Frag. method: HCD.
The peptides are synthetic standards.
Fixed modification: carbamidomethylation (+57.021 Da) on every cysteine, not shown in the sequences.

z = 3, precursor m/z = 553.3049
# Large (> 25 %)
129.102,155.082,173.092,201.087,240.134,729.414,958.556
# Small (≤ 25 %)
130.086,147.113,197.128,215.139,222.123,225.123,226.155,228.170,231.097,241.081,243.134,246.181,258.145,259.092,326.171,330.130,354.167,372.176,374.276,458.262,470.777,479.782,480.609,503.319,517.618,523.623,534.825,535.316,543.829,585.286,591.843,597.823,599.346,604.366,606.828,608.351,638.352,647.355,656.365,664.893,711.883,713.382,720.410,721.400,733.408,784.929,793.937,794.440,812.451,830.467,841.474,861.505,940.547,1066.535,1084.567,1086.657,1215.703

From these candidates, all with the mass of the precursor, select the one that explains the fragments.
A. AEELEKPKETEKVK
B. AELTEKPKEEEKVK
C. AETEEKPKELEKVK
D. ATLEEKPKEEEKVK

The answer is A. The matched b and y ions number 18 for A, 7 for B, 7 for C and 6 for D.

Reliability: 99%
Marked peaks:
ion	m/z
y(1)-H2O	129.102
y(1)-NH3	130.086
y(1)	147.113
a(2)	173.092
b(2)	201.087
int EL-CO	215.139
int EL-H2O	225.123
int KP	226.155
y(2)-H2O	228.170
int ET	231.097
int EK-H2O	240.134
int EE-H2O	241.081
int EL	243.134
y(2)	246.181
int EK	258.145
int EE	259.092
b(3)	330.130
int EEL-H2O	354.167
int EEL	372.176
y(3)	374.276
int TEKV	458.262
y(8)-H2O^2	470.777
y(8)^2	479.782
y(4)	503.319
y(9)-H2O^2	534.825
y(9)-NH3^2	535.316
y(9)^2	543.829
int PKETE	585.286
y(10)-H2O^2	599.346
y(5)	604.366
y(10)^2	608.351
y(11)^2	664.893
int PKETEK	713.382
y(12)-H2O^2	720.410
y(12)^2	729.414
y(6)	733.408
y(13)-H2O^2	784.929
y(13)^2	793.937
y(7)	861.505
y(8)-H2O	940.547
y(8)	958.556
y(9)	1086.657
y(10)	1215.703